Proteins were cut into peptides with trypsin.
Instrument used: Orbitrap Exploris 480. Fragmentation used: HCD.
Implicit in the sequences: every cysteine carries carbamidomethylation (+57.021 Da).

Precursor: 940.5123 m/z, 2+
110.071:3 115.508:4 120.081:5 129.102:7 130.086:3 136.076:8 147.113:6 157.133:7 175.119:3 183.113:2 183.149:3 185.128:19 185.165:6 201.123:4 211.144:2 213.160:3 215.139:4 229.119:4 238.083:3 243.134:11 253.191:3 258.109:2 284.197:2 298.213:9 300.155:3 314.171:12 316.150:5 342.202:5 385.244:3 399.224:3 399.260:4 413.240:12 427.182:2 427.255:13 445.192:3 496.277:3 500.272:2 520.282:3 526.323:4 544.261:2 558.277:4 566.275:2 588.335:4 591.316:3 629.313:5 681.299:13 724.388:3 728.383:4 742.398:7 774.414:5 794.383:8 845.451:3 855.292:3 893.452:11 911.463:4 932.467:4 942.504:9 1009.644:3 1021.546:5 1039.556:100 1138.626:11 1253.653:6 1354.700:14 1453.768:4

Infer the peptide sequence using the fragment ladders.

The precursor ion (m/z 940.5123, charge 2+) has a neutral mass of 1879.010 Da.

y ladder (C-terminus first), start = water + proton (19.018):
y1 147.113: +128.095 = K
y ion 588.335: +441.222 = a gap, left open
y ion 774.414: +186.079 = W
y ion 845.451: +71.037 = A
y ion 942.504: +97.053 = P
y ion 1039.556: +97.052 = P
y ion 1138.626: +99.070 = V
y ion 1253.653: +115.027 = D
y ion 1354.700: +101.047 = T
y ion 1453.768: +99.068 = V
Gap between the last y ion and the whole peptide (MH+): 426.25 = a gap, left open

b series from the N-terminal end, starting value H+ (1.007):
b2 185.128: +184.121 = possibly A + L/I (order not shown)
b3 298.213: +113.085 = L/I
b4 427.255: +129.042 = E
b5 526.323: +99.068 = V
b7 742.398: +216.075 = possibly D + T, or E + S (order not shown)

Result: [184.121 Da]LEVTDVPPAW[441.222 Da]K, incomplete where a mass is shown. L = Leu or Ile.

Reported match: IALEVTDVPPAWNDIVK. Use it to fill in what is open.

IA accounts for the 184.121 gap (calc. 184.121).
NDIV accounts for the 441.222 gap (calc. 441.222).
The whole peptide comes to 1879.009 Da, against 1879.010 measured.

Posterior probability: 99%
Ion assignments:
y1-H2O+ 129.102
y1-NH3+ 130.086
y1+ 147.113
a2+ 157.133
VT-H2O internal 183.113
b2+ 185.128
IV-CO internal 185.165
VT internal 201.123
IV internal 213.160
LE-CO internal 215.139
EV internal 229.119
LE internal 243.134
b3+ 298.213
ALE internal 314.171
VTD internal 316.150
LEV internal 342.202
a4+ 399.260
ALEV internal 413.240
b4+ 427.255
EVTD internal 445.192
y9++ 520.282
b5+ 526.323
PPAWN internal 566.275
y5+ 588.335
PPAWND internal 681.299
b7-H2O+ 724.388
b7+ 742.398
y6+ 774.414
y7+ 845.451
y8+ 942.504
y9-H2O+ 1021.546
y9+ 1039.556
y10+ 1138.626
y11+ 1253.653
y12+ 1354.700
y13+ 1453.768